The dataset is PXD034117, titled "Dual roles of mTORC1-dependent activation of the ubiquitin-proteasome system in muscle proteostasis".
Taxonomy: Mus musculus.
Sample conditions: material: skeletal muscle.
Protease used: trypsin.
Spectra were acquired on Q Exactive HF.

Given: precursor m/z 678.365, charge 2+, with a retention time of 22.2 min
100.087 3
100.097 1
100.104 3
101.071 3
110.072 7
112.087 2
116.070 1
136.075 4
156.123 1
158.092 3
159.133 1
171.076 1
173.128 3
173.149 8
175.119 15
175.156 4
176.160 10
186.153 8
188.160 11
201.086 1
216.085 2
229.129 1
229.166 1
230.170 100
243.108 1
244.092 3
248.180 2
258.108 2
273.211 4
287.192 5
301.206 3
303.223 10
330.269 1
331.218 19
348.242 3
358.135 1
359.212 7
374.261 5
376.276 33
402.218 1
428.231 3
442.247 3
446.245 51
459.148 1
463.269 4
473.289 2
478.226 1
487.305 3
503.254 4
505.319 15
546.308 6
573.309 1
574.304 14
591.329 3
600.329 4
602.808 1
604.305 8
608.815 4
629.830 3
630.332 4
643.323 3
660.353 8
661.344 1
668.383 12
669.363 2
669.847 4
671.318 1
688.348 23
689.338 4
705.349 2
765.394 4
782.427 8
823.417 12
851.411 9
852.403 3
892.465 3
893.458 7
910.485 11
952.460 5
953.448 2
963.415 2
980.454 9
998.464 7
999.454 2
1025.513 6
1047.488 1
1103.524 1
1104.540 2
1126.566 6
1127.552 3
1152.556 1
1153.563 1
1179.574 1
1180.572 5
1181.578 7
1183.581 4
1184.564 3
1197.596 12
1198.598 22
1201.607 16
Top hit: (+229.16)-TDQNYEK(+229.16)
Posterior probability: 0.99
Next best: nothing close
PTMs: a TMT 6/10/11-plex tag on the N-terminus and a TMT 6/10/11-plex tag on K7 | Formula: C53[13C]8H96N12[15N]2O20 | Theoretical neutral mass: 1354.7134 Da | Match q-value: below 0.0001 | Measured neutral mass: 1354.715 Da | Residues the ladder does not order: none
Ions assigned: 101.071 (immonium Q) | 136.075 (immonium Y) | 230.170 (cleaved tag) | 303.223 (a1) | 331.218 (b1) | 358.135 (internal-DQN) | 376.276 (y1) | 428.231 (b2-H2O) | 446.245 (b2) | 487.305 (y2-H2O) | 505.319 (y2) | 546.308 (a3) | 574.304 (b3) | 660.353 (a4) | 668.383 (y3) | 669.363 (precursor-H2O++) | 669.847 (precursor-NH3++) | 671.318 (b4-NH3) | 688.348 (b4) | 765.394 (y4-NH3) | 782.427 (y4) | 823.417 (a5) | 851.411 (b5) | 893.458 (y5-NH3) | 910.485 (y5) | 952.460 (a6) | 980.454 (b6) | 1025.513 (y6)